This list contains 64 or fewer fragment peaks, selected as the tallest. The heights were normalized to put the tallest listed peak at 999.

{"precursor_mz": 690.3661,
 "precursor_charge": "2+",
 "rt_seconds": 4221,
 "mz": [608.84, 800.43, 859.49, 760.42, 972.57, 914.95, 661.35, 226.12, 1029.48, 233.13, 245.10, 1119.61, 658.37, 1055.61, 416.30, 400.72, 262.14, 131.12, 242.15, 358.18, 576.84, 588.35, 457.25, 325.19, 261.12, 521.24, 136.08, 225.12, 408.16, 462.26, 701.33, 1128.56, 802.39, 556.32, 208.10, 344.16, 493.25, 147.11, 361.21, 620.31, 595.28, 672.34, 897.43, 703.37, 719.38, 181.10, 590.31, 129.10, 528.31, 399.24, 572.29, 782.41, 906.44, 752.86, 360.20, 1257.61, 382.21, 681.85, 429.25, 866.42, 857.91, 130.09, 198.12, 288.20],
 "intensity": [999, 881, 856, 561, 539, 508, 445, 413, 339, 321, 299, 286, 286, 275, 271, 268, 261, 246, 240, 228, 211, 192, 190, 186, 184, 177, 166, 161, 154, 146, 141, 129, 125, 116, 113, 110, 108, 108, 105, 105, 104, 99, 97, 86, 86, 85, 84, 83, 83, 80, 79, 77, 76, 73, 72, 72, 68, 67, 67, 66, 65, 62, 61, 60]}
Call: YPM[Oxidation]IVVAQTVDK [confident]
Precursor mass error: +0.7 ppm
Intensity explained: 58%
Backbone bonds with an ion: 11 of 11
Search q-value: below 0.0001
Protein's organism: Mycobacterium tuberculosis
Precursor neutral mass: 1378.718 Da
Assigned peaks: 129.10 [y(1)-18] | 130.09 [y(1)-17] | 136.08 [imm(Y)] | 147.11 [y(1)] | 233.13 [a(2)] | 245.10 [int PM[Oxidation]] | 261.12 [b(2)] | 262.14 [y(2)] | 344.16 [b(3)-64] | 358.18 [int PM[Oxidation]I] | 360.20 [int M[Oxidation]IV] | 361.21 [y(3)] | 408.16 [b(3)] | 457.25 [b(4)-64] | 462.26 [y(4)] | 493.25 [a(4)] | 521.24 [b(4)] | 556.32 [b(5)-64] | 576.84 [y(11)-64(2+)] | 590.31 [y(5)] | 608.84 [y(11)(2+)] | 620.31 [b(5)] | 658.37 [precursor-64(2+)] | 661.35 [y(6)] | 681.85 [precursor-17(2+)] | 719.38 [b(6)] | 760.42 [y(7)] | 859.49 [y(8)] | 972.57 [y(9)] | 1055.61 [y(10)-64] | 1119.61 [y(10)]

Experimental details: The sample was taken from Mycobacterium tuberculosis H37Rv. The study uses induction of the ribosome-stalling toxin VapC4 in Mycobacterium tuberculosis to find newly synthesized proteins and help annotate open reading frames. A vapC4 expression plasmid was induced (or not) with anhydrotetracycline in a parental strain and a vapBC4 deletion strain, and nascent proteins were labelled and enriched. Enzyme used for proteolysis: trypsin. The mass spectrometer used for acquisition was Orbitrap Eclipse.